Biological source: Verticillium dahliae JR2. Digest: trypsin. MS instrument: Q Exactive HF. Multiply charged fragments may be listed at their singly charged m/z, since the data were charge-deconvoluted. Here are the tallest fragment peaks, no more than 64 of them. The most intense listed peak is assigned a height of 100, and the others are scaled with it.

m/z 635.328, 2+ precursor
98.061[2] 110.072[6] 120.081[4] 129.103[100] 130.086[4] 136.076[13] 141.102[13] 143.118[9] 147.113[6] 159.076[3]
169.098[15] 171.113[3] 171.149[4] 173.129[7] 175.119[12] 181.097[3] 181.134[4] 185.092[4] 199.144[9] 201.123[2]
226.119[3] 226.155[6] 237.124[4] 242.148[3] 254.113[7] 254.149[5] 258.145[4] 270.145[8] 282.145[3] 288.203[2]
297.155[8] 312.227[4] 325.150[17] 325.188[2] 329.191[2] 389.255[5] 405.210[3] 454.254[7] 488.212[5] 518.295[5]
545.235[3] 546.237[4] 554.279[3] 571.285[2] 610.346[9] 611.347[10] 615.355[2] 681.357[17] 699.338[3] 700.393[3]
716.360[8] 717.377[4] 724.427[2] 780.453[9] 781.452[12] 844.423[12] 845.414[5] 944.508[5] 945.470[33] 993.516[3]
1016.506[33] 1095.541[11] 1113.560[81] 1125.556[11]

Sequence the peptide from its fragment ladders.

The precursor at m/z 635.328, charge 2+, has a neutral mass of 1268.641 Da.

y series from the C-terminal end, starting value H2O + H+ (19.018):
y1 175.119: +156.101 = R
y2 288.203: +113.084 = L/I
y3 389.255: +101.052 = T
y4 518.295: +129.040 = E
y5 681.357: +163.062 = Y
y6 844.423: +163.066 = Y
y7 945.470: +101.047 = T
y8 1016.506: +71.036 = A
y9 1113.560: +97.054 = P
Final y -> MH+: 156.09 = V with the terminal +57.02

b-ion series, N-terminus onward, starting at 1.007 (a proton):
b2 254.149: +253.142 = possibly P + R
b3 325.188: +71.039 = A
b? 1095.541: +770.353 = a gap that this step does not resolve
From: last b ion; to: whole peptide (MH+ - H2O); difference: 156.10 = R

The matching sequence is [Carbamidomethyl]-VPATYYETLR, which has a calculated mass of 1268.640 Da. Caveat: nothing in these steps tells L from I.

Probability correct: 0.85
Annotated peaks: 175.119 y(1)+ +R, 288.203 y(2)+ +L, 389.255 y(3)+ +T, 518.295 y(4)+ +E, 681.357 y(5)+ +Y, 844.423 y(6)+ +Y, 945.470 y(7)+ +T, 1016.506 y(8)+ +A, 1113.560 y(9)+ +P, 254.149 b(2)+ +[Carbamidomethyl]-VP, 325.188 b(3)+ +A, 1095.541 b(9)+, 571.285 b(5)-H2O+, 129.103 a(1)+, 226.155 a(2)+, 141.102 internal PA-CO, 169.098 internal PA, 270.145 internal PAT, 136.076 imm. Y